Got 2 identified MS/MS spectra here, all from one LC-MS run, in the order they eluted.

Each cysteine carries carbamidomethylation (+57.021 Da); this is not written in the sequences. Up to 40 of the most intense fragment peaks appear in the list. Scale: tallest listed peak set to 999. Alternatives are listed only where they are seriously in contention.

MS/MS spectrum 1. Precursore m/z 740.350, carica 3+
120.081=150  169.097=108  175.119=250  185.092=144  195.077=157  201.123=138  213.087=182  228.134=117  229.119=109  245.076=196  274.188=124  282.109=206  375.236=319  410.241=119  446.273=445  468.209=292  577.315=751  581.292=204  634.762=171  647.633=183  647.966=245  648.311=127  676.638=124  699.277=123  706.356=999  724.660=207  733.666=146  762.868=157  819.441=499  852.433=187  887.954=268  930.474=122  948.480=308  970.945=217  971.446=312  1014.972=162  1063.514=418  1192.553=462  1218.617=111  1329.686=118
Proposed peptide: [+42.0106]-TSSPAIQNSVEDELEMATVR (confidence 90%)
Chemical formula: C91H151N25O37S | Intensity explained: 64% | Bonds covered: 10 of 19
Fragment assignments:
| m/z | ion |
|---|---|
| 169.097 | internal-PA |
| 175.119 | y(1) |
| 185.092 | internal-SP |
| 201.123 | internal-TV |
| 213.087 | b(2)-H2O |
| 229.119 | internal-VE |
| 245.076 | internal-ED |
| 274.188 | y(2) |
| 375.236 | y(3) |
| 410.241 | internal-PAIQ |
| 446.273 | y(4) |
| 468.209 | b(5)-H2O |
| 577.315 | y(5) |
| 581.292 | b(6)-H2O |
| 706.356 | y(6) |
| 819.441 | y(7) |
| 930.474 | y(8)-H2O |
| 948.480 | y(8) |
| 1063.514 | y(9) |
| 1192.553 | y(10) |

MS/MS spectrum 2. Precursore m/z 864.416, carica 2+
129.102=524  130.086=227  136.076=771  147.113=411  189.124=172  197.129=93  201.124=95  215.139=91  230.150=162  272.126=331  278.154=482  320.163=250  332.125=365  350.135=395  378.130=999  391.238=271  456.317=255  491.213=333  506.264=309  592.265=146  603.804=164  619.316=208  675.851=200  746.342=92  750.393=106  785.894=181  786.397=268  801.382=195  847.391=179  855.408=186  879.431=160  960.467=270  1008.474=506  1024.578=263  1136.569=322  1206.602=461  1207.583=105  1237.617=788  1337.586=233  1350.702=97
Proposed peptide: [+42.0106]-DGYITKEEMLDIMK (confidence 99%)
Chemical formula: C75H122N16O26S2 | Intensity explained: 73% | Bonds covered: 11 of 13
Fragment assignments:
| m/z | ion |
|---|---|
| 129.102 | y(1)-H2O |
| 130.086 | y(1)-NH3 |
| 136.076 | imm. Y |
| 147.113 | y(1) |
| 197.129 | internal-IT-H2O |
| 215.139 | internal-IT |
| 230.150 | internal-TK |
| 278.154 | y(2) |
| 350.135 | a(3) |
| 378.130 | b(3) |
| 391.238 | y(3) |
| 491.213 | b(4) |
| 506.264 | y(4) |
| 592.265 | b(5) |
| 619.316 | y(10) 2+ |
| 675.851 | y(11) 2+ |
| 750.393 | y(6) |
| 785.894 | y(13) 2+ |
| 786.397 | y(13) 2+ isotope |
| 855.408 | p-H2O 2+ |
| 879.431 | y(7) |
| 1008.474 | y(8) |
| 1136.569 | y(9) |
| 1237.617 | y(10) |
| 1337.586 | b(11) |
| 1350.702 | y(11) |

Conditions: Source species: Homo sapiens. Protease used: trypsin. MS/MS fragmentation: HCD.